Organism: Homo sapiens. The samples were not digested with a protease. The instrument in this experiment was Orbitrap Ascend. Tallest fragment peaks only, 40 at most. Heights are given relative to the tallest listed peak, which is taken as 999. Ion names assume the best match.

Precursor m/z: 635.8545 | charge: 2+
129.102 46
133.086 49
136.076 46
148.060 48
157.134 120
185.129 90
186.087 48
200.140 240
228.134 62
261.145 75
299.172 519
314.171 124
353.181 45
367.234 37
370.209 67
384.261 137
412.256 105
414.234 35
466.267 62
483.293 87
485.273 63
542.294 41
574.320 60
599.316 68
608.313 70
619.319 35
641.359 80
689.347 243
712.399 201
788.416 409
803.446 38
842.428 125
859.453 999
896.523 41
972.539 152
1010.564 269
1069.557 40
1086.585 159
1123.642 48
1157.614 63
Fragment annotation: 148.060 -> y1 +E, 261.145 -> y2 +L, 574.320 -> y5 +KAN, 689.347 -> y6 +D, 788.416 -> y7 +V, 859.453 -> y8 +A, 972.539 -> y9 +I, 1086.585 -> y10 +N, 1157.614 -> y11 +A, 185.129 -> b2 +LA, 299.172 -> b3 +N, 412.256 -> b4 +I, 483.293 -> b5 +A, 896.523 -> b9, 1010.564 -> b10 +N, 1123.642 -> b11 +L, 842.428 -> y8-NH3, 1069.557 -> y10-NH3, 466.267 -> b5-NH3, 157.134 -> a2, 384.261 -> a4, 186.087 -> internal-AN, 200.140 -> internal-KA, 228.134 -> internal-NI, 370.209 -> internal-ANIA, 414.234 -> internal-AVDK
Proposed sequence: LANIAVDKANLE (99%)
Mods: none
Theoretical neutral mass: 1269.6929 Da
Precursor mass error: +1.2 ppm
Share of listed intensity explained: 82%
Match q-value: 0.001
Protein match: HLA class II histocompatibility antigen, DR alpha chain (HLA-DRA, P01903)
Protein positions: 85-96
Measured neutral mass: 1269.694 Da
Order not fixed by the main ion series: K8-A9